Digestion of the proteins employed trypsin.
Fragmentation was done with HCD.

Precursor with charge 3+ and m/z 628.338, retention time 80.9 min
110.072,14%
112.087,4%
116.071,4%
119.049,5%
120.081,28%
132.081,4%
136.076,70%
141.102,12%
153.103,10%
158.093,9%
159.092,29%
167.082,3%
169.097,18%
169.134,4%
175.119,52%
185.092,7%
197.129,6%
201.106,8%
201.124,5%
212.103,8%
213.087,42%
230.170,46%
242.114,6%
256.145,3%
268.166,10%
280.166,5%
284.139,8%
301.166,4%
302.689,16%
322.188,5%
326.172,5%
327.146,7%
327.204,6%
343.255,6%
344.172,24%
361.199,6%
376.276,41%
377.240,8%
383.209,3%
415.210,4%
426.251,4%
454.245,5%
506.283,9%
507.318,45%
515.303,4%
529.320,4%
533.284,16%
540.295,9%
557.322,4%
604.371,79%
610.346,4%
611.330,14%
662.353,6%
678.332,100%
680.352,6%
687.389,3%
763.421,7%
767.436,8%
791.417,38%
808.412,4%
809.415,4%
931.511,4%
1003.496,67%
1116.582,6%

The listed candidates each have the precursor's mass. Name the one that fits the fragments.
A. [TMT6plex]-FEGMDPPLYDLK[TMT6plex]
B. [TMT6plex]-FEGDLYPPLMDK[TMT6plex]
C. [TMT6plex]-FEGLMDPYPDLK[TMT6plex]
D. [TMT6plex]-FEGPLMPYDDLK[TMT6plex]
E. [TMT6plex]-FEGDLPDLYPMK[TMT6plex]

Answer E: [TMT6plex]-FEGDLPDLYPMK[TMT6plex]. Matched ions (b and y): 5 for A, 5 for B, 3 for C, 3 for D and 11 for E.

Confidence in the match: very high, 99%
Explained peaks:
b4	678.332
y3	604.371
Y immonium	136.076
b7	1003.496
intact tag	230.170
y2	507.318
int. PD	213.087
y1	376.276
b5	791.417
F immonium	120.081
y3 2+	302.689
b2	506.283
y4	767.436
b1	377.240
a5	763.421
int. PD-CO	185.092
b8	1116.582
int. DLP	326.172